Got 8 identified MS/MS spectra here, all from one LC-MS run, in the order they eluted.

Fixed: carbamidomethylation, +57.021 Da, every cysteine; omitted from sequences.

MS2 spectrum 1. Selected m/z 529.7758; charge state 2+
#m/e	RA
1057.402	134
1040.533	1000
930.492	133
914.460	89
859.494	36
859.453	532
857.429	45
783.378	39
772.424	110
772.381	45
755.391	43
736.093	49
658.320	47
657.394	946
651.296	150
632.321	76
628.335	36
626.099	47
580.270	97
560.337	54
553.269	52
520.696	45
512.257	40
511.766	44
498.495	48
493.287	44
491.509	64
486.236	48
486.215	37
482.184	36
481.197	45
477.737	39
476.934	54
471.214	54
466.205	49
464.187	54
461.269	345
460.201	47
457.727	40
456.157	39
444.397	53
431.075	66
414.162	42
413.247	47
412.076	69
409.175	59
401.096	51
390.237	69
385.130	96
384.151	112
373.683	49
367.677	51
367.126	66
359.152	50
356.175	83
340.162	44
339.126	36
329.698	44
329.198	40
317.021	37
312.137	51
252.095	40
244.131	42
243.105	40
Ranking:
- QASDPVATAAK (99%)
Monoisotopic mass: 1057.5404 Da
Precursor mass error: -3.2 ppm
Ions assigned: 390.237 (y(4)), 461.269 (y(5) +A), 560.337 (y(6) +V), 657.394 (y(7) +P), 329.198 (y(7)^2), 772.424 (y(8) +D), 859.453 (y(9) +S), 930.492 (y(10) +A), 755.391 (y(8)-NH3), 384.151 (b(4)-H2O), 385.130 (b(4)-NH3), 481.197 (b(5)-H2O), 482.184 (b(5)-NH3), 580.270 (b(6)-H2O), 244.131 (int(ATA))

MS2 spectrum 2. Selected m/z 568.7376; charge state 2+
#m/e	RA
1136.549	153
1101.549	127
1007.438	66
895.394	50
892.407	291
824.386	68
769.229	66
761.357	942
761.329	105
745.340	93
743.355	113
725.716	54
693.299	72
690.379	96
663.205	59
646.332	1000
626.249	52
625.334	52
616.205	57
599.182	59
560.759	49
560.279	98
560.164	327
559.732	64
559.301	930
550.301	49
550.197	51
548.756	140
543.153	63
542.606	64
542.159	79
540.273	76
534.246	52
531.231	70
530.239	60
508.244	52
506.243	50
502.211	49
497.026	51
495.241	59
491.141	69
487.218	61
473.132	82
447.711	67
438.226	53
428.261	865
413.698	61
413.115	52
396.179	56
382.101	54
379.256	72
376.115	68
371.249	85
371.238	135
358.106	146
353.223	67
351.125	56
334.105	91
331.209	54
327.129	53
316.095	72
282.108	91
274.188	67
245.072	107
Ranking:
- EDMDSMGPVR (99%)
Monoisotopic mass: 1135.4638 Da
Precursor mass error: -2.8 ppm
Ions assigned: 274.188 (y(2) +VR), 371.238 (y(3) +P), 428.261 (y(4) +G), 559.301 (y(5) +M), 646.332 (y(6) +S), 761.357 (y(7) +D), 892.407 (y(8) +M), 1007.438 (y(9) +D), 245.072 (b(2) +ED), 376.115 (b(3) +M), 491.141 (b(4) +D), 743.355 (y(7)-H2O), 358.106 (b(3)-H2O), 473.132 (b(4)-H2O), 560.164 (b(5)-H2O), 559.732 (p-H2O^2), 316.095 (int(MDS-H2O)), 334.105 (int(MDS))

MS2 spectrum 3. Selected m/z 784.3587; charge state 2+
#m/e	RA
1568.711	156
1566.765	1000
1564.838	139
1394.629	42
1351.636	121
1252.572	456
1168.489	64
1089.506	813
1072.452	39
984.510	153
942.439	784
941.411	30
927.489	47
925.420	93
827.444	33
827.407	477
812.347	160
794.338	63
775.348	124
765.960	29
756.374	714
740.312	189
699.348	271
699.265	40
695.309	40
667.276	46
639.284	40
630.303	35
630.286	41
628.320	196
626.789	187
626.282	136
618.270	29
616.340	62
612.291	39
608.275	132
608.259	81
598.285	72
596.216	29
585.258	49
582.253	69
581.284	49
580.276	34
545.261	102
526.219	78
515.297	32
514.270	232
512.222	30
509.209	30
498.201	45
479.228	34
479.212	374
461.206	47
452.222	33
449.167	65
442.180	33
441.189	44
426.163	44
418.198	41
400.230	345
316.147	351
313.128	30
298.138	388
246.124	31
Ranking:
- DTVYFDAGANNPQR (99%)
Monoisotopic mass: 1566.7063 Da
Precursor mass error: -2.2 ppm
Ions assigned: 400.230 (y(3) +PQR), 514.270 (y(4) +N), 628.320 (y(5) +N), 699.348 (y(6) +A), 756.374 (y(7) +G), 827.407 (y(8) +A), 942.439 (y(9) +D), 1089.506 (y(10) +F), 545.261 (y(10)^2), 1252.572 (y(11) +Y), 626.789 (y(11)^2), 1351.636 (y(12) +V), 316.147 (b(3) +DTV), 479.212 (b(4) +Y), 626.282 (b(5) +F), 812.347 (b(7) +DA), 1168.489 (b(11)), 925.420 (y(9)-NH3), 618.270 (y(11)-NH3^2), 298.138 (b(3)-H2O), 461.206 (b(4)-H2O), 608.275 (b(5)-H2O), 794.338 (b(7)-H2O), 598.285 (a(5)), 775.348 (p-H2O^2), 426.163 (int(YFD))

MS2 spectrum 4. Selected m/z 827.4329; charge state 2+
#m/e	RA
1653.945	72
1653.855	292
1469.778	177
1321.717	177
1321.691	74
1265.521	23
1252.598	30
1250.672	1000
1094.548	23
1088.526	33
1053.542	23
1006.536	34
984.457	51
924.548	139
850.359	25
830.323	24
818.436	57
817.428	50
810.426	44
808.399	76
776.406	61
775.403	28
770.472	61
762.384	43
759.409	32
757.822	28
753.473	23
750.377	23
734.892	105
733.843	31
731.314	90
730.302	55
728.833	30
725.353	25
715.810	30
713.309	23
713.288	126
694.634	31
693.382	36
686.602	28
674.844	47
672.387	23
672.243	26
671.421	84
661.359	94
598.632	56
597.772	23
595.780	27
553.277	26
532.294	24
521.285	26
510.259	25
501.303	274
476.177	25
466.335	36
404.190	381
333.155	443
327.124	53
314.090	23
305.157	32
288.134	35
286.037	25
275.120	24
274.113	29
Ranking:
- NAFAPDNPGVGIGPISK (90%)
Monoisotopic mass: 1652.8522 Da
Precursor mass error: -0.6 ppm
Ions assigned: 501.303 (y(5)), 770.472 (y(8) +VGI), 924.548 (y(10) +PG), 1250.672 (y(13) +PDN), 1321.717 (y(14) +A), 661.359 (y(14)^2), 734.892 (y(15)^2 +F), 333.155 (b(3) +NAF), 404.190 (b(4) +A), 713.288 (b(7)-NH3), 305.157 (a(3)), 818.436 (p-H2O^2), 1653.855 (p)

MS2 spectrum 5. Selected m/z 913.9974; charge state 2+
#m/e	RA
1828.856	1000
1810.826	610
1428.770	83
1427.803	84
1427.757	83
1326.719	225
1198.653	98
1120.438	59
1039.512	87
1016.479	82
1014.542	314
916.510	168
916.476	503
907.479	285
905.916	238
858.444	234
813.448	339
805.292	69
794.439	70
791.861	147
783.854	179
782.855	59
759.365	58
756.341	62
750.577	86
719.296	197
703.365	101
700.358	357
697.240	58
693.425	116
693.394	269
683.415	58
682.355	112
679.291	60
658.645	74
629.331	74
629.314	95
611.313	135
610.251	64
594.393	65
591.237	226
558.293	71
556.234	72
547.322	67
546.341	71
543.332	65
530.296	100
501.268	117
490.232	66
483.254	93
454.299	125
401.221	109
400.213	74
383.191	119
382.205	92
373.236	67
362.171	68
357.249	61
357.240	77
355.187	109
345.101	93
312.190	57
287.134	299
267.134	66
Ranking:
- TNAITGAAIVGGVCGQPIK (99%)
Monoisotopic mass: 1825.9720 Da
Precursor mass error: +4.5 ppm
Ions assigned: 357.249 (y(3) +PIK), 858.444 (y(8)), 1014.542 (y(10) +VG), 1198.653 (y(12) +AI), 1326.719 (y(14) +GA), 1427.757 (y(15) +T), 287.134 (b(3) +TNA), 400.213 (b(4) +I), 501.268 (b(5) +T), 558.293 (b(6) +G), 629.331 (b(7) +A), 700.358 (b(8) +A), 813.448 (b(9) +I), 382.205 (b(4)-H2O), 383.191 (b(4)-NH3), 483.254 (b(5)-H2O), 611.313 (b(7)-H2O), 682.355 (b(8)-H2O), 530.296 (a(6)), 1428.770 (y(15) iso1)

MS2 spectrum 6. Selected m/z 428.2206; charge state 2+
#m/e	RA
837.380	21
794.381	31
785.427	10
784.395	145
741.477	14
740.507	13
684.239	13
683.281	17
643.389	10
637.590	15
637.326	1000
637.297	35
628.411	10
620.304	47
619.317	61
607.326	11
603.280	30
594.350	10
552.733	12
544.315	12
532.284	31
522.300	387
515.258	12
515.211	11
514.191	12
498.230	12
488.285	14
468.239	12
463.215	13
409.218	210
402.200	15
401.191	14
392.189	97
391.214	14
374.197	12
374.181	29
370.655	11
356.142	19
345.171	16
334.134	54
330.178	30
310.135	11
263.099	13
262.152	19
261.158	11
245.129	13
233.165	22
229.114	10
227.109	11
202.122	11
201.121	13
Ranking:
- AFDIFSR (99%)
Monoisotopic mass: 854.4287 Da
Precursor mass error: -2.3 ppm
Ions assigned: 262.152 (y(2) +SR), 409.218 (y(3) +F), 522.300 (y(4) +I), 637.326 (y(5) +D), 784.395 (y(6) +F), 334.134 (b(3) +AFD), 392.189 (y(3)-NH3), 619.317 (y(5)-H2O), 620.304 (y(5)-NH3), 233.165 (int(IF-CO)), 261.158 (int(IF)), 263.099 (int(FD)), 463.215 (int(DIFS))

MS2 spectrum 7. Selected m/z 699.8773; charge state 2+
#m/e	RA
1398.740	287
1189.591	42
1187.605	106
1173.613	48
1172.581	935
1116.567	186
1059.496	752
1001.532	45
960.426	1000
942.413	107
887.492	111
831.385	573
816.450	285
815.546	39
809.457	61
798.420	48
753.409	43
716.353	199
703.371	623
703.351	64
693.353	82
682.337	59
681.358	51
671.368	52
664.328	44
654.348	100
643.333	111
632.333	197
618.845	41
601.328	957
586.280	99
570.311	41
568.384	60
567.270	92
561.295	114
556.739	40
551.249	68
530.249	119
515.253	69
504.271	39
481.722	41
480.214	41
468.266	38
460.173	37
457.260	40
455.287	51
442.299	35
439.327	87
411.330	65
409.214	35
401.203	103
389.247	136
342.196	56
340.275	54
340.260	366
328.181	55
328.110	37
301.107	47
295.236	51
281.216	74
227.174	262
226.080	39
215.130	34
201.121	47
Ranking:
- ILLVEDDPDLTR (99%)
Monoisotopic mass: 1397.7402 Da
Precursor mass error: -0.1 ppm
Ions assigned: 389.247 (y(3) +LTR), 504.271 (y(4) +D), 601.328 (y(5) +P), 716.353 (y(6) +D), 831.385 (y(7) +D), 960.426 (y(8) +E), 1059.496 (y(9) +V), 530.249 (y(9)^2), 1172.581 (y(10) +L), 643.333 (y(11)^2 +L), 227.174 (b(2) +IL), 340.260 (b(3) +L), 439.327 (b(4) +V), 798.420 (b(7) +EDD), 942.413 (y(8)-H2O), 411.330 (a(4)), 1398.740 (p), 455.287 (int(LLVE))

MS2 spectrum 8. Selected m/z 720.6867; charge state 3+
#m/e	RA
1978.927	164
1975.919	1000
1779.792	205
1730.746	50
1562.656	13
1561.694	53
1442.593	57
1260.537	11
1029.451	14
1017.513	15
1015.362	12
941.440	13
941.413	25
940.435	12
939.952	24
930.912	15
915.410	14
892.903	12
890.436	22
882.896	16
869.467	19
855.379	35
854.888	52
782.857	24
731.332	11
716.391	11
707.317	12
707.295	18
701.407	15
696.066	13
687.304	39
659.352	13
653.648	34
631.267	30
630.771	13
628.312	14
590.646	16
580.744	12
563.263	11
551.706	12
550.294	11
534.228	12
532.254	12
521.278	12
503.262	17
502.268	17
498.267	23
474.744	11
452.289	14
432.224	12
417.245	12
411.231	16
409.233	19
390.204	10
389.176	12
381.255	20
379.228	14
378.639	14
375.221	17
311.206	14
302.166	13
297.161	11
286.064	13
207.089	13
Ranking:
- ALPVAFTSLTMSPHCGDEVK (99%)
Monoisotopic mass: 2159.0391 Da
Precursor mass error: -0.4 ppm
Ions assigned: 375.221 (y(3) +EVK), 707.295 (y(6) +CGD), 941.413 (y(8) +PH), 1260.537 (y(11) +TMS), 630.771 (y(11)^2), 687.304 (y(12)^2 +L), 1561.694 (y(14) +TS), 854.888 (y(15)^2 +F), 1779.792 (y(16) +A), 939.952 (y(17)^2 +V), 1975.919 (y(18) +P), 381.255 (b(4)), 452.289 (b(5) +A)

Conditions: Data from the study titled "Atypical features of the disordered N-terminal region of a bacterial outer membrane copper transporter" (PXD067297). Taxon: Caulobacter vibrioides NA1000. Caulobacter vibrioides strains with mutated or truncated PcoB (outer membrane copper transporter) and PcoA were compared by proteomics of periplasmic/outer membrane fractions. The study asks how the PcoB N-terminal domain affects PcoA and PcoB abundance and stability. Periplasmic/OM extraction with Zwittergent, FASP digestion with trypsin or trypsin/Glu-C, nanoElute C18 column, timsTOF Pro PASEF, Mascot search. Sample conditions: strain: NA1000; medium: PYE. Peptides were produced with trypsin as the protease. What were the spectra measured on? timsTOF Pro.